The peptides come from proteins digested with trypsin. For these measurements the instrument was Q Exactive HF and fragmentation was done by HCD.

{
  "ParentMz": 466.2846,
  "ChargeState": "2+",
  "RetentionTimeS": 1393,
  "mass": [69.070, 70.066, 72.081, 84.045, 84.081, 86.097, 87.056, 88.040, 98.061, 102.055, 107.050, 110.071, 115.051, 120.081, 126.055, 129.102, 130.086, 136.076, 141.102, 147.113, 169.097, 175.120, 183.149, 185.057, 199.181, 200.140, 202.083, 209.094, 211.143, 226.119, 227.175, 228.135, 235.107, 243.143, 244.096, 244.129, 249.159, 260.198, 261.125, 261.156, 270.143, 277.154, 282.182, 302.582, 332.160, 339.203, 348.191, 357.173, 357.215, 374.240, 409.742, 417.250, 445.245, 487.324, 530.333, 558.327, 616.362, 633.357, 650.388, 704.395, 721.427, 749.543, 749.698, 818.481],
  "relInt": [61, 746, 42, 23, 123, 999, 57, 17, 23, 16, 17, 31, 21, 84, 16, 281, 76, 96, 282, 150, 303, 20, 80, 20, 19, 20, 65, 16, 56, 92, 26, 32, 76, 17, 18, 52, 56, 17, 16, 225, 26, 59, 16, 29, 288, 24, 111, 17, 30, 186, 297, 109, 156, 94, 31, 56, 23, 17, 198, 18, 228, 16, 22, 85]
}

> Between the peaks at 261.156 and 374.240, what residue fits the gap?
Gap: 113.084 | Match: leucine or isoleucine (L/I) | Residue mass: 113.084

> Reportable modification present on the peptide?
No.

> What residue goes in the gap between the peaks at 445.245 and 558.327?
The separation is 113.082, consistent with leucine or isoleucine (L/I) at residue mass 113.084.

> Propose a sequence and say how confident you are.
IPAYILNK - 99%

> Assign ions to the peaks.
immonium P = 70.066, immonium K-NH3 = 84.081, immonium L/I = 86.097, immonium N = 87.056, y1-H2O = 129.102, y1-NH3 = 130.086, immonium Y = 136.076, internal PA-CO = 141.102, y1 = 147.113, internal PA = 169.097, a2 = 183.149, internal IL-CO = 199.181, internal LN-CO = 200.140, b2 = 211.143, internal IL = 227.175, internal LN = 228.135, internal AY = 235.107, y2-NH3 = 244.129, internal YI-CO = 249.159, y2 = 261.156, internal YI = 277.154, b3 = 282.182, internal PAY = 332.160, internal AYI = 348.191, y3-NH3 = 357.215, y3 = 374.240, y7²⁺ = 409.742, a4 = 417.250, b4 = 445.245, y4 = 487.324, a5 = 530.333, b5 = 558.327, y5-NH3 = 633.357, y5 = 650.388, y6-NH3 = 704.395, y6 = 721.427, y7 = 818.481

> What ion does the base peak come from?
m/z 86.097 is immonium L/I: the immonium ion of leucine or isoleucine.

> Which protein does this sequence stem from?
Putative cell division cycle ATPase (PF07_0047, P46468), residues 894 to 901.